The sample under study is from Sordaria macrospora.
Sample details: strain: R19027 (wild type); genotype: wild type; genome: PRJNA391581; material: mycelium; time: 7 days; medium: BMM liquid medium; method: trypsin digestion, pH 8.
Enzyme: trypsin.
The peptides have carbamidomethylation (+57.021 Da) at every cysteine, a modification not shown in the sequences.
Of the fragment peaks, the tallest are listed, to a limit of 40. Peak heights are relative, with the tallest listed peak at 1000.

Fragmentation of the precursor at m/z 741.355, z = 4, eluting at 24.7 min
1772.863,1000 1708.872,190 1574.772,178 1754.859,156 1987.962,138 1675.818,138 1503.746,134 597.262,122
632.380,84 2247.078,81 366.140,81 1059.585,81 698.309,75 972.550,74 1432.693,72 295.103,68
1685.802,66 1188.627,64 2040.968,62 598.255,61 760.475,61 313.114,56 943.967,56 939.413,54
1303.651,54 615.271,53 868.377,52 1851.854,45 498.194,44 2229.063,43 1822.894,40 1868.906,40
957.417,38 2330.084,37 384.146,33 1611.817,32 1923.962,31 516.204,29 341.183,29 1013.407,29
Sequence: EGGSANVTSTATNPTAAEDESPDKPLM[Oxidation]KK, 0.99
Mods: oxidation on M27
Theoretical neutral mass: 2961.3873 Da
Explained intensity: 86%
Bond coverage: 16 of 28
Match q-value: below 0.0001
Source protein: COP9 signalosome complex subunit 6 (SMACR_07365, A0A8S8ZQD8)
Position in protein: 215-243
Observed mass: 2961.391 Da
Order taken from the database: E1-N6, S9-A11, P22-D23, P25-K29
Fragment ions: {"1772.863": "y16", "1708.872": "y16-CH4SO", "1574.772": "y14", "1754.859": "y16-H2O", "1987.962": "y18", "1675.818": "y15", "1503.746": "y13", "597.262": "b7-H2O", "632.380": "y5", "2247.078": "y21", "1059.585": "y9", "698.309": "b8-H2O", "972.550": "y8", "1432.693": "y12", "1188.627": "y10", "2040.968": "y19-H2O", "760.475": "y6", "313.114": "b4-H2O", "943.967": "y17++", "1303.651": "y11", "615.271": "b7", "498.194": "b6-H2O", "2229.063": "y21-H2O", "1868.906": "y17-H2O", "957.417": "b11-H2O", "384.146": "b5-H2O", "1611.817": "y15-CH4SO", "1923.962": "y18-CH4SO", "516.204": "b6", "341.183": "internal PDK"}